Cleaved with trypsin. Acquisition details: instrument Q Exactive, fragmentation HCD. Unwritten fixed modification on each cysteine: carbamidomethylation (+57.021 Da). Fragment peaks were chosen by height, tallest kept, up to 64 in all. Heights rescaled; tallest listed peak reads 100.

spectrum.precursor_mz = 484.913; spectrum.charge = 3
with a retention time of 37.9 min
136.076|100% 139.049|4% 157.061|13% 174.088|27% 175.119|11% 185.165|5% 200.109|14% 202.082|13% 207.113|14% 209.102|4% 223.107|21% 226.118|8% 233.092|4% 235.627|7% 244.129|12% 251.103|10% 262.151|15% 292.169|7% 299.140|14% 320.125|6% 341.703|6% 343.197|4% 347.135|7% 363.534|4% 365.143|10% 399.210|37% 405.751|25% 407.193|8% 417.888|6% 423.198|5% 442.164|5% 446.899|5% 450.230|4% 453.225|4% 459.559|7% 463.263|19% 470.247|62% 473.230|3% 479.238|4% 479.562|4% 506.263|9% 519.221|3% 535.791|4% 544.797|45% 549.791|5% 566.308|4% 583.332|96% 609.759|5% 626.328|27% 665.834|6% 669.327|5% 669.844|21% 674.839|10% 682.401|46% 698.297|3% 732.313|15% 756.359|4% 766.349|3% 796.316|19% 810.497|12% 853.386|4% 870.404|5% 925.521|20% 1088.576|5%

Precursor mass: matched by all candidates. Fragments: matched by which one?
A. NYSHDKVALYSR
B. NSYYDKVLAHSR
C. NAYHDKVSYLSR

B
Count of matched b and y ions: 6 for A, 21 for B and 3 for C.

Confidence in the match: firm
Explained peaks: Y immonium = 136.076; y5 = 583.332; y4 = 470.247; y6 = 682.401; y9²⁺ = 544.797; y3 = 399.210; y10²⁺ = 626.328; a2 = 174.088; y7²⁺ = 405.751; int(SY-CO) = 223.107; y11²⁺ = 669.844; y8 = 925.521; y8²⁺ = 463.263; y2 = 262.151; y3²⁺ = 200.109; b2 = 202.082; int(DK) = 244.129; y7 = 810.497; y1 = 175.119; int(SY) = 251.103; b3 = 365.143; int(YDKV) = 506.263; int(YDK) = 407.193; y4²⁺ = 235.627; b3-H2O = 347.135; y5²⁺ = 292.169; y10³⁺ = 417.888; y6²⁺ = 341.703; b7 = 870.404; y11³⁺ = 446.899; y9 = 1088.576; int(YYD) = 442.164; y9-H2O²⁺ = 535.791; y4-NH3 = 453.225; prec-NH3³⁺ = 479.238; int(SY-H2O) = 233.092; y9³⁺ = 363.534; int(DKV) = 343.197; int(AH) = 209.102; y5-NH3 = 566.308